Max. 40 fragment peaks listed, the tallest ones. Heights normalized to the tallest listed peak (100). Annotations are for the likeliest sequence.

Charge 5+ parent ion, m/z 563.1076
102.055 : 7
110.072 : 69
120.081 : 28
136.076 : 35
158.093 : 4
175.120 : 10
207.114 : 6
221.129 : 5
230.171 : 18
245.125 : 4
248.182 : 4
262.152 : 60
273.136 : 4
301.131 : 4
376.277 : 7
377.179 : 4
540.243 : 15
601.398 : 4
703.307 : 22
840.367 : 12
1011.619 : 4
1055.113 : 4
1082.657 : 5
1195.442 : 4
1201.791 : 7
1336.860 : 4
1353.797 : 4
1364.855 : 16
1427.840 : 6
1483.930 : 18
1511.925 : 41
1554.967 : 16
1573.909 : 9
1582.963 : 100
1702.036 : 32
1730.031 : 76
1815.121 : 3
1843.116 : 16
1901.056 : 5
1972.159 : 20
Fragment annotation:
y(1) +R 175.120
y(2) +S 262.152
y(3) +D 377.179
y(4) +Y 540.243
y(5) +Y 703.307
y(6) +H 840.367
b(4) 1201.791
b(4)^2+ 601.398
b(5) +Y 1364.855
b(6) +F 1511.925
b(7) +A 1582.963
b(8) +F 1730.031
b(9) +I 1843.116
b(10) +E 1972.159
b(11)^2+ +H 1055.113
y(1)-NH3 158.093
y(2)-NH3 245.125
a(5) 1336.860
a(6) 1483.930
a(7) 1554.967
a(8) 1702.036
a(9) 1815.121
int HY-CO 273.136
int HY 301.131
imm. E 102.055
imm. H 110.072
imm. F 120.081
imm. Y 136.076
intact tag 230.171
Leading candidate: (tmt)-K(tmt)QK(tmt)EYFAFIEHYYDSR
Confidence in the match: near certain, 99%
Close rivals: none close
Mods: a TMT 6/10/11-plex tag on the N-terminus, a TMT 6/10/11-plex tag on K1 and a TMT 6/10/11-plex tag on K3
Elemental formula: C124[13C]12H198N27[15N]3O34
Monoisotopic mass: 2810.5000 Da
Error: +0.6 ppm
Share of listed intensity explained: 92%
Backbone bonds with an ion: 12 of 15
Source protein: TBC1 domain family member 22A (TBC1D22A, Q8WUA7)
Organism: Homo sapiens
Measured neutral mass: 2810.502 Da
Order taken from the database: K1-E4

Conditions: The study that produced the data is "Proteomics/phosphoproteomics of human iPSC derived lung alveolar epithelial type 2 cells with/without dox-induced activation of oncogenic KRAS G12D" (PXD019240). Sample: Homo sapiens. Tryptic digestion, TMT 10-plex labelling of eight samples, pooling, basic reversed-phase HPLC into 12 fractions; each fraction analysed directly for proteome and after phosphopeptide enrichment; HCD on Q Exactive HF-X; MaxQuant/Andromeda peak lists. Conditions of this sample: strain: iPSC line with NKX2-1 GFP and SFTPC tdTomato reporters; material: iPSC-derived alveolar epithelial type 2 cells; genotype: doxycycline-inducible KRAS G12D in AAVS1; extract: whole proteome; tmt mix: doxycycline vs vehicle. Proteins were cut into peptides with trypsin. The peptides were measured on Q Exactive HF-X. Fragment peaks have been charge-reduced to 1+ wherever their charge could be determined.